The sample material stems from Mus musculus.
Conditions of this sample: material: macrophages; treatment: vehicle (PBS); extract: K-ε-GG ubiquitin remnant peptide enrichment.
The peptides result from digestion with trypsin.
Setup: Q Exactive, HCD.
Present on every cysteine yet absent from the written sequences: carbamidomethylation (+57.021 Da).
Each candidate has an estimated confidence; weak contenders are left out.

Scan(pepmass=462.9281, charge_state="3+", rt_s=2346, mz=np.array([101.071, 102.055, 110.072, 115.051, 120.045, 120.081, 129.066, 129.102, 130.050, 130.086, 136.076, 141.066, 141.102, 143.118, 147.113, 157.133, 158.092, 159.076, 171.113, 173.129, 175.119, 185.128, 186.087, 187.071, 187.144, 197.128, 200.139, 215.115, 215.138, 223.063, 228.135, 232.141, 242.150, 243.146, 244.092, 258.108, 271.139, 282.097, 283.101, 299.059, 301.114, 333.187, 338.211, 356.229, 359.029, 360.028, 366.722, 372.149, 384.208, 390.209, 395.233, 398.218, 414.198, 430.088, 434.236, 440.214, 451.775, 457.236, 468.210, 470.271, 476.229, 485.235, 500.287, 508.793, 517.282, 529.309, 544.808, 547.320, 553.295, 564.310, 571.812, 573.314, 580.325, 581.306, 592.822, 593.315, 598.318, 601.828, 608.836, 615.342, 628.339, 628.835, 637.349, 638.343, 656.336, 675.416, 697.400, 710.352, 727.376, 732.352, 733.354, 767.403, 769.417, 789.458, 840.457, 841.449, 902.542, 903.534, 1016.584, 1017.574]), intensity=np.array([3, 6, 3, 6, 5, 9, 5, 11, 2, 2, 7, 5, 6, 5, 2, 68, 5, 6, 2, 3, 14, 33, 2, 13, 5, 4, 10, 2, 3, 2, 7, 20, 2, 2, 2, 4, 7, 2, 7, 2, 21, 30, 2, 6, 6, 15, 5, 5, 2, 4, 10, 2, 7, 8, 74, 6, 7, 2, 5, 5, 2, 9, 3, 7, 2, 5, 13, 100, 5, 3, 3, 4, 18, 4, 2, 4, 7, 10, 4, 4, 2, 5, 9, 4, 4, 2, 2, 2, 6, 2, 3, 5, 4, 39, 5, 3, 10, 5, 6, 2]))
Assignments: y1 (175.119); y2 (232.141); y3 (333.187); y4 (434.236); y5 (547.320); y6 (789.458); y6^2 (395.233); y7 (902.542); y7^2 (451.775); y8 (1016.584); y8^2 (508.793); y9^2 (573.314); y10^2 (601.828); y11^2 (637.349); b2 (185.128); b3 (242.150); b5 (485.235); b6 (598.318); b7 (840.457); y1-NH3 (158.092); y2-NH3 (215.115); y5-H2O (529.309); y8-NH3^2 (500.287); y9-H2O^2 (564.310); y10-H2O^2 (592.822); y10-NH3^2 (593.315); y11-H2O^2 (628.339); y11-NH3^2 (628.835); b5-NH3 (468.210); a2 (157.133); internal AG-CO (101.071); internal AG (129.066); internal TG-H2O (141.066); internal TG (159.076); internal GE (187.071); internal LT-CO (187.144); internal LT-H2O (197.128); internal NL-CO (200.139); internal LT (215.138); internal NL (228.135); internal EN (244.092); internal AGE (258.108); internal GEN-H2O (283.101); internal GEN (301.114); internal LK(+114.04) (356.229); internal AGEN (372.149); internal GENL (414.198); internal NLK(+114.04) (470.271); imm E (102.055)
Match: LAGENLK(+114.04)LTTGR (confidence 0.99)
Mods: a diglycine remnant of ubiquitin on K7 | Calculated mass: 1385.7627 Da | Bond coverage: 11 of 11 | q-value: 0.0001 | Taxon: Mus musculus | Measured neutral mass: 1385.762 Da | Order taken from the database: none